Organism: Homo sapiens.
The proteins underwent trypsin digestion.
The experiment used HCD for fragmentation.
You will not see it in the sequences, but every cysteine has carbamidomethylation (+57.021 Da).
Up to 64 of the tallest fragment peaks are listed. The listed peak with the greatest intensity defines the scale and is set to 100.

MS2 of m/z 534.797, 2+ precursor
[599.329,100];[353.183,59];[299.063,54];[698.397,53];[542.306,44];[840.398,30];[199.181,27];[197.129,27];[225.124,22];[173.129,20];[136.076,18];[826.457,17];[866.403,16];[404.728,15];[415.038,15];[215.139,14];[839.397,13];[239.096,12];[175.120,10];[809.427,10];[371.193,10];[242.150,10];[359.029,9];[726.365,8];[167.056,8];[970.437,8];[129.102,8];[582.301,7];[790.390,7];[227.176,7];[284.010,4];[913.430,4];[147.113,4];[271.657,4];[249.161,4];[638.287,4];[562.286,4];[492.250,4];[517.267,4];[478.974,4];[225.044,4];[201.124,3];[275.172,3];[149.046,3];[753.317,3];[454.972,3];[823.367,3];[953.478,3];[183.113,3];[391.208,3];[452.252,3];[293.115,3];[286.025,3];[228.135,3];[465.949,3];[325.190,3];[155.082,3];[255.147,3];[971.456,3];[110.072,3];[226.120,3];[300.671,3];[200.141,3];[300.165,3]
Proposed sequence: [Acetyl]-SIQVGPGAAAR
P(correct): 99%
Share of listed intensity explained: 49% | Bonds covered: 5 of 10 | Protein match: Two pore channel protein 2 (TPCN2, Q8NHX9) | Location: 31-41 | Organism: Homo sapiens | Observed mass: 1067.579 Da | Stretches of unproven order: S1-I2, P6-A10
Fragment matches: y7 599.329, b3-H2O 353.183, y8 698.397, y6 542.306, b2-H2O 225.124, y9 826.457, a2 215.139, y1 175.120, y9-NH3 809.427, b3 371.193, int(IQ) 242.150, y7-NH3 582.301, y6++ 271.657, b4-H2O 452.252, int(QV) 228.135, int(GP) 155.082, int(PGA) 226.120, int(QV-CO) 200.141, y7++ 300.165